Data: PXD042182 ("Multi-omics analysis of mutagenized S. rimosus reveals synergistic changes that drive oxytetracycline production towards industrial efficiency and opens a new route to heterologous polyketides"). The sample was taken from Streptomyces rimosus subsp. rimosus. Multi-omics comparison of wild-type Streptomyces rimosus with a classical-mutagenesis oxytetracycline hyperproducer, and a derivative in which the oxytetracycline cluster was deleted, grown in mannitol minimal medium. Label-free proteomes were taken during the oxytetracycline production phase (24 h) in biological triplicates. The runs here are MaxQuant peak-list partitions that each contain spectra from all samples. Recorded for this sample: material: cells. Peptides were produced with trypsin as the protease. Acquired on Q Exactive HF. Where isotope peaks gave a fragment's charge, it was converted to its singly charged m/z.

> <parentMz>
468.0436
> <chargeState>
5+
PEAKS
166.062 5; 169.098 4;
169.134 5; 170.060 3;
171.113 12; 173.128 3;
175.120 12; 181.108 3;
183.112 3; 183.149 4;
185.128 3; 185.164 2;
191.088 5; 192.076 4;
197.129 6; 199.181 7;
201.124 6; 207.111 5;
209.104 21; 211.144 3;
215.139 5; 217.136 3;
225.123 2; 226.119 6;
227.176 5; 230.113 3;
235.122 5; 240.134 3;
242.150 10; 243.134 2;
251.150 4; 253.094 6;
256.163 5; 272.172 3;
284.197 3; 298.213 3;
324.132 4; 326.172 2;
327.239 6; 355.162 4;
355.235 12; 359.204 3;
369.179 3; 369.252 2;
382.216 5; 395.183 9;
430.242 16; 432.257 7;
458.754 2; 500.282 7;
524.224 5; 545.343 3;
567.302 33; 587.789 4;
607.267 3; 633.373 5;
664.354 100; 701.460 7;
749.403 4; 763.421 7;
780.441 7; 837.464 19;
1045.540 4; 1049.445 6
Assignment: AHWETTADHLLQAVVPHASPR [confident]
Calculated monoisotopic mass: 2335.1822 Da; Mass error: -0.2 ppm; Explained intensity: 65%; Protein match: DUF2264 domain-containing protein (SRIMR7_22635, A0ABY3Z3V7); Location: 33-53; Protein's organism: Streptomyces rimosus; Precursor neutral mass: 2335.182 Da
Peak labels:
m/z 169.134: int(VP-CO)
m/z 171.113: int(AV)
m/z 175.120: y1
m/z 181.108: a2
m/z 197.129: int(VP)
m/z 199.181: int(LL-CO)
m/z 207.111: y4-NH3^2
m/z 209.104: b2
m/z 227.176: int(LL)
m/z 235.122: int(PH)
m/z 242.150: int(LQ)
m/z 251.150: int(HL)
m/z 253.094: int(DH)
m/z 272.172: y2
m/z 324.132: int(ADH)
m/z 355.235: int(LLQ)
m/z 359.204: y3
m/z 382.216: y7^2
m/z 395.183: b3
m/z 430.242: y4
m/z 458.754: y9-NH3^2
m/z 524.224: b4
m/z 567.302: y5
m/z 607.267: b5-H2O
m/z 664.354: y6
m/z 763.421: y7
m/z 1049.445: b9